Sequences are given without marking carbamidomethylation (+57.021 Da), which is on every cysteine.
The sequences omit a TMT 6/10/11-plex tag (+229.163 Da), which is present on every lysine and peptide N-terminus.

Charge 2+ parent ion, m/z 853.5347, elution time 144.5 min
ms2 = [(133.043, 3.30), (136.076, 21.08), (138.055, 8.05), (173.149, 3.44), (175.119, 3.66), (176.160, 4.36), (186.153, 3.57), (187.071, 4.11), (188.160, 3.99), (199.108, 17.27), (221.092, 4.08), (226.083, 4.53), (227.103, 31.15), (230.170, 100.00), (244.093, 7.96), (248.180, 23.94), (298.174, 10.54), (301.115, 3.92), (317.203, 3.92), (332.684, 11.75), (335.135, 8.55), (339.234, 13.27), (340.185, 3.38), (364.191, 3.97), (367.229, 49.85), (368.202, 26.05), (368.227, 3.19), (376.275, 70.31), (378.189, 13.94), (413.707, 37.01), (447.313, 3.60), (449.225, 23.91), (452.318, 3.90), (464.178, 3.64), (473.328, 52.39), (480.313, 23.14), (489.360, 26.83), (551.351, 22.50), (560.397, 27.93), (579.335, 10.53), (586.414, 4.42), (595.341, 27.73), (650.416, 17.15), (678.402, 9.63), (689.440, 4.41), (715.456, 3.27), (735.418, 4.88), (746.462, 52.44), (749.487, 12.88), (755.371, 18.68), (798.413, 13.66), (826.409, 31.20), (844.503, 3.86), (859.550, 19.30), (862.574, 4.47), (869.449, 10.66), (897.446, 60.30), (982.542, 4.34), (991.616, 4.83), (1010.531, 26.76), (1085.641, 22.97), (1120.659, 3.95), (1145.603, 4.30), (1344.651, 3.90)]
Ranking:
1. HIAVVLEEIPK - almost certain, 99%
Modified residues: only the fixed ones
Formula: C74[13C]8H138N16[15N]2O20
Theoretical neutral mass: 1705.0544 Da
Mass error: +0.3 ppm
Bonds covered: 10 of 10
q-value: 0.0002
Species: Homo sapiens
Measured neutral mass: 1705.055 Da
Residues the ladder does not order: none
Ion assignments: intact tag (230.170); y1 (376.275); y2 (473.328); b1 (367.229); b2 (480.313); b3 (551.351); b4 (650.416); a1 (339.234); b5 (749.487); b7 (991.616); b6 (862.574); y3 (586.414); b8 (1120.659); a2 (452.318); y5 (844.503); EIP internal (340.185); y4 (715.456)

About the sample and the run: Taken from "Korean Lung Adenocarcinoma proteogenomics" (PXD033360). The material is from Homo sapiens. Conditions of this sample: material: lung tissue; clinical group: never-smoker lung adenocarcinoma without EGFR or ALK alteration; extract: tryptic peptides, high-pH reversed-phase fraction, global proteome; fraction: 4. Peptides were generated by digestion with trypsin. Peptides were fragmented with HCD and the spectra were recorded on Q Exactive.